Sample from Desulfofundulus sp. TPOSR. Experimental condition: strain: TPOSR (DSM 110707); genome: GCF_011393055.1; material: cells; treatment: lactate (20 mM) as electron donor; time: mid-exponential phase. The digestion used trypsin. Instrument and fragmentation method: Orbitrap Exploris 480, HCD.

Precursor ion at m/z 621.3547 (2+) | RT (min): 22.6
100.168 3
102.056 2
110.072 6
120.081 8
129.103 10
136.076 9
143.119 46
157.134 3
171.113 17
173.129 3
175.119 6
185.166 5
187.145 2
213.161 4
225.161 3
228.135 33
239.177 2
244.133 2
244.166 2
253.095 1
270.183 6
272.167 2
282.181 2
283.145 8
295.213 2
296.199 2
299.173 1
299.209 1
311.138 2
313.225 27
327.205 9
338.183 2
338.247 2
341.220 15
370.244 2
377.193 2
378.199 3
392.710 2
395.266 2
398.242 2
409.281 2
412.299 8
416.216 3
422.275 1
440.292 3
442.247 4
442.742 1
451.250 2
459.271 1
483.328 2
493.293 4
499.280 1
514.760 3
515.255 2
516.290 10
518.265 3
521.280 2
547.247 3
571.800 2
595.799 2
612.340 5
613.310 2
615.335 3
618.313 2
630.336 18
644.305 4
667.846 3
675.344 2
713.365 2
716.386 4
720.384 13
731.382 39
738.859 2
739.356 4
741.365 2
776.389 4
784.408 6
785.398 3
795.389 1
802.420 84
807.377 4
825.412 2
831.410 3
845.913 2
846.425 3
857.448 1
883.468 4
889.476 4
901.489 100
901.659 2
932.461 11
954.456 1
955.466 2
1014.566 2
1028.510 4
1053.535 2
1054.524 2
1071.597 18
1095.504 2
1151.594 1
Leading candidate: GIGIVATNGGNIR
Confidence in the match: 0.99
Chemical formula: C52H92N18O17
Protein match: Iron-containing alcohol dehydrogenase (GFC01_00315, A0A6N7IMC2)
Position in protein: 110-122
Neutral mass: 1240.695 Da
Order not fixed by the main ion series: G1-I2, G10-I12
Identified fragments: a2 (143.119); b2 (171.113); y1 (175.119); IV-CO internal (185.166); IV internal (213.161); b3 (228.135); GIV internal (270.183); a4 (313.225); b4 (341.220); y8-H2O^2 (392.710); b5-H2O (422.275); b5 (440.292); y4-NH3 (442.247); y9^2 (451.250); y4 (459.271); y10-NH3^2 (499.280); y5 (516.290); y6-NH3 (613.310); y6 (630.336); y7 (731.382); y8-H2O (784.408); y8-NH3 (785.398); y8 (802.420); y9 (901.489); y10 (1014.566); y11 (1071.597)